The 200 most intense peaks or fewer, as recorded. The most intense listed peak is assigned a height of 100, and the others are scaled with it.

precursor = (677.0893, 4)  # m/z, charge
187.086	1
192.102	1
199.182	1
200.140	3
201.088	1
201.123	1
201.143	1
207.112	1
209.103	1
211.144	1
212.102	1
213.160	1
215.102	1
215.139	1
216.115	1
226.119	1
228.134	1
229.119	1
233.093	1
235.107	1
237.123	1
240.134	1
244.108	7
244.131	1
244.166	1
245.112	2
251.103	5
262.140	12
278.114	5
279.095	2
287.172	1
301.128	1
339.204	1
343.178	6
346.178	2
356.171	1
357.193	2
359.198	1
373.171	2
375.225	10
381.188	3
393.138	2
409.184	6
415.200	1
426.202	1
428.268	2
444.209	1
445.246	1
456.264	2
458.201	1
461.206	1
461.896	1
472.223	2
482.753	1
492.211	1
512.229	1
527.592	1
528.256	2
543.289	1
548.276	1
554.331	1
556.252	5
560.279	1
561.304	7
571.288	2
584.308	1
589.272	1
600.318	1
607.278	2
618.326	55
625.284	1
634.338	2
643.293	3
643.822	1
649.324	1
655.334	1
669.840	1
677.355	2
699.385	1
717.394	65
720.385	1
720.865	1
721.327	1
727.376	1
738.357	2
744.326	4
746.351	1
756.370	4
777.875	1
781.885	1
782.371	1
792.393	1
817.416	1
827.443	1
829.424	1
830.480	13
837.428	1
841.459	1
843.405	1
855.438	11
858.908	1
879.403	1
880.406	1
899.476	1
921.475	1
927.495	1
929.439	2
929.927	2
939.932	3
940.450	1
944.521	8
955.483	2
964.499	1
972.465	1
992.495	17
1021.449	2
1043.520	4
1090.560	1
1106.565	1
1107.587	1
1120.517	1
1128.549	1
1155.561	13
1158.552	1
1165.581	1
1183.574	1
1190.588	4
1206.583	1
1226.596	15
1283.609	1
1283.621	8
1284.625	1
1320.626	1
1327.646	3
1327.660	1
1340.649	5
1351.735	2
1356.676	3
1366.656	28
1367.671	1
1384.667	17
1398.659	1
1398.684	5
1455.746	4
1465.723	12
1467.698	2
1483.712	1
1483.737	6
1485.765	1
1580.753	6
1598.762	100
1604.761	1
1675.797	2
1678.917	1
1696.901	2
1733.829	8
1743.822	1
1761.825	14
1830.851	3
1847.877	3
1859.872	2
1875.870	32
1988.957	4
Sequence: AEAHFSLVHYAGTVDYNIVGWLDK
Match probability: 99%
Other candidates: none close
Modified residues: none
Elemental formula: C126H181N31O36
Calculated monoisotopic mass: 2704.3286 Da
Precursor error: -0.2 ppm
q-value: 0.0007
Precursor neutral mass: 2704.328 Da
Order not shown by the fragments: A1-E2, A3-H4, S6-L7, D23-K24
Marked peaks:
y2	262.14
y3	375.23
y4	561.30
y5	618.33
y6	717.39
y6²⁺	359.20
y7	830.48
y8	944.52
y9	1107.59
b2	201.09
b4	409.18
b5	556.25
b7	756.37
b8	855.44
b9	992.50
b10	1155.56
b11	1226.60
b12	1283.62
b13	1384.67
b14	1483.74
b15	1598.76
b16	1761.83
b17	1875.87
b18	1988.96
y4-H2O	543.29
y5-H2O	600.32
y6-H2O	699.39
y8-NH3	927.50
y9-NH3	1090.56
b7-H2O	738.36
b8-H2O	837.43
b13-H2O	1366.66
b14-H2O	1465.72
b15-H2O	1580.75
b16-H2O	1743.82
b17-H2O²⁺	929.44
b17-NH3²⁺	929.93
a3	244.13
a4	381.19
a5	528.26
a8	827.44
a9	964.50
a13	1356.68
a14	1455.75
a16	1733.83
a17	1847.88
int. NI-CO	200.14
int. SL	201.12
int. FS-CO	207.11
int. AH	209.10
int. LV	213.16
int. VD	215.10
int. GW-CO	216.12
int. NI	228.13
int. LD	229.12
int. FS	235.11
int. GW	244.11
int. YN	278.11
int. HY	301.13
int. VGW	343.18
int. AHF	356.17
int. GWL	357.19
int. GTVD	373.17
int. WLD	415.20
int. IVGW	456.26
int. GWLD	472.22
int. VDYN	492.21
int. NI-CO M+1	201.14
int. GW M+1	245.11
b12 M+1	1284.63

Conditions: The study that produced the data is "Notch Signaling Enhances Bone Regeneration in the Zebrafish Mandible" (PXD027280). The origin of the sample is Danio rerio. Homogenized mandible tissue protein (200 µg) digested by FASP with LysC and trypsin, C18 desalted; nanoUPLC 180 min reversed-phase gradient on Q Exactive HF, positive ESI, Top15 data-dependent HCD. The sample: material: regenerating mandible tissue. Digestion was done with trypsin. Spectra were acquired on Q Exactive HF. The peak lists were processed by MaxQuant, which moves fragments of known charge to their 1+ m/z.